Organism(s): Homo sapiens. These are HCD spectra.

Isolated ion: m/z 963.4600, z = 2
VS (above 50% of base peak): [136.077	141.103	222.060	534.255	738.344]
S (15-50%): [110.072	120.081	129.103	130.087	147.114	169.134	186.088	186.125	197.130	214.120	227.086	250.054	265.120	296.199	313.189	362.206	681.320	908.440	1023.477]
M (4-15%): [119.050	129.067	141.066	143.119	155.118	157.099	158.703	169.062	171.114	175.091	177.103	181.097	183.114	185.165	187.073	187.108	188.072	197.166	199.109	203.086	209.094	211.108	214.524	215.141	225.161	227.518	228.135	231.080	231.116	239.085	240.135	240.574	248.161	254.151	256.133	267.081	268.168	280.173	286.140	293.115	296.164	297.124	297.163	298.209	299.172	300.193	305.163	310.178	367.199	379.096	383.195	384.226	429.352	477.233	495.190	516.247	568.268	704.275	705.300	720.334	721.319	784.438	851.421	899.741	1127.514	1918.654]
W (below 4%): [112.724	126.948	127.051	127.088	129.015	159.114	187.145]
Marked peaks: 120.081 (imm. F) | 129.103 (y1-H2O) | 130.087 (y1-NH3) | 147.114 (y1) | 186.088 (int(GAG)) | 228.135 (int(AVG)) | 248.161 (y2) | 286.140 (int(DGL)) | 299.172 (int(AVGA)) | 362.206 (y3) | 477.233 (y4) | 516.247 (y5-H2O) | 534.255 (y5) | 681.320 (y6) | 720.334 (y7-H2O) | 721.319 (y7-NH3) | 738.344 (y7) | 851.421 (y8) | 908.440 (y9) | 1023.477 (y10)
Likeliest peptide: [Acetyl]-VVAVGAGFC[Carbamidomethyl]DGLGFGDNTK (almost certain)
Molecular formula: C84H128N22O28S
Calculated monoisotopic mass: 1924.8989 Da
Observed mass: 1924.905 Da